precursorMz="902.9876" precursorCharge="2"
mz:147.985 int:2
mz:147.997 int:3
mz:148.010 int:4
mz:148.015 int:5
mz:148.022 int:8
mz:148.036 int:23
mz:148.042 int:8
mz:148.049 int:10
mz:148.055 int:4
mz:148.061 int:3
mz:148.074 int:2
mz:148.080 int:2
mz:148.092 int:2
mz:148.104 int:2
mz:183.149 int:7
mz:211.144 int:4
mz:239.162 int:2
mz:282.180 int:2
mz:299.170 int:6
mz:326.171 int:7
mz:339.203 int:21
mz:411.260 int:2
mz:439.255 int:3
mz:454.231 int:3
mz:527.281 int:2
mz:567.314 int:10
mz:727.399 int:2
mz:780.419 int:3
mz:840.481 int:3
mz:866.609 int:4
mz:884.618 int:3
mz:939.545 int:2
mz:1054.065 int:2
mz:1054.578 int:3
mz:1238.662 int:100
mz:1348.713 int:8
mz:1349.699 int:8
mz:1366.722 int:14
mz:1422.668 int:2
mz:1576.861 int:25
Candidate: LDPIQPSDVLSLLDNR(+10) (confidence 99%)
Intensity explained: 71%
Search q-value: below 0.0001
Protein: Sulfhydryl oxidase 2 (QSOX2, Q6ZRP7)
Location: 191-206
Species: Homo sapiens
Residues the ladder does not order: L1-D2, P6-S7, S11-L12, L13-D14, N15-R16
Peak labels: 183.149 internal PI-CO; 211.144 internal PI; 299.170 y2; 326.171 b3; 339.203 internal PIQ; 411.260 a4; 439.255 b4; 454.231 internal DPIQ; 527.281 y4; 567.314 b5; 727.399 y6; 780.419 y14-NH3 2+; 840.481 y7; 939.545 y8; 1054.578 y9; 1238.662 y11; 1348.713 y12-H2O; 1349.699 y12-NH3; 1366.722 y12; 1576.861 y14

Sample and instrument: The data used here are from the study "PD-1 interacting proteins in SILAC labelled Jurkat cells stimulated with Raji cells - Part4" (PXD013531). Species: Homo sapiens. The sample: strain: Jurkat T cells with heavy-labelled Raji B cells; material: PD-1-OST affinity-purified complexes from cell lysate; extract: Strep-Tactin affinity purification. Enzyme: trypsin. Spectra from Orbitrap Fusion Lumos. Fragment m/z values are singly charged equivalents where a charge could be assigned, and as recorded otherwise.